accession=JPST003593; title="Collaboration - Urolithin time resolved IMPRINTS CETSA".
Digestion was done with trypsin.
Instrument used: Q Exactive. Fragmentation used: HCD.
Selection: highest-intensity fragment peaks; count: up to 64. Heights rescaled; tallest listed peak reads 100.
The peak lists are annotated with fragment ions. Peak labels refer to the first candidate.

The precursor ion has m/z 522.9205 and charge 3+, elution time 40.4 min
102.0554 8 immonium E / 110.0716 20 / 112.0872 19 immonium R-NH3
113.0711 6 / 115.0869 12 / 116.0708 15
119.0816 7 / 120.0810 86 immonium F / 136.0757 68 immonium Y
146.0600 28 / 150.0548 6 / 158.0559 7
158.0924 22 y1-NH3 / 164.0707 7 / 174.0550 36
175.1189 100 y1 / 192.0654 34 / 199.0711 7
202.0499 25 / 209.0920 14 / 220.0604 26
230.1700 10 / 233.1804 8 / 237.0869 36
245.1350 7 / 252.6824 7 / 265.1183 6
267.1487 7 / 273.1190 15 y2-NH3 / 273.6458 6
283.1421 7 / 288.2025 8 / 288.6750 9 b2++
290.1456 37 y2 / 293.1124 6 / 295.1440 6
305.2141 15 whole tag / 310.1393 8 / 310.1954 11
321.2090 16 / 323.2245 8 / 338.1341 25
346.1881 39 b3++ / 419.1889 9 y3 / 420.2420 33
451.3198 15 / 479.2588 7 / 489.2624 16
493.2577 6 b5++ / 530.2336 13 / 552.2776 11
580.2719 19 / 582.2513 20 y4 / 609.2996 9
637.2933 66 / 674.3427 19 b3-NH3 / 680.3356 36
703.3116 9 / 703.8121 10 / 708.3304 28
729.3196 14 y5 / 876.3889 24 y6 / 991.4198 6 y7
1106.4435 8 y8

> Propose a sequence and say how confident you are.
[TMTpro]-RDDFFYEDR
Certainty: very strong
Lower-ranked matches: nothing close

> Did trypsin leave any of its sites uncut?
1 (after R1).

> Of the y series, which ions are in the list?
y1, y2, y3, y4, y5, y6, y7 and y8.

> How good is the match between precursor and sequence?
Using the theoretical m/z of 522.9218, one obtains an error of -2.4 ppm.

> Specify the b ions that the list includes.
b2, b3 and b5.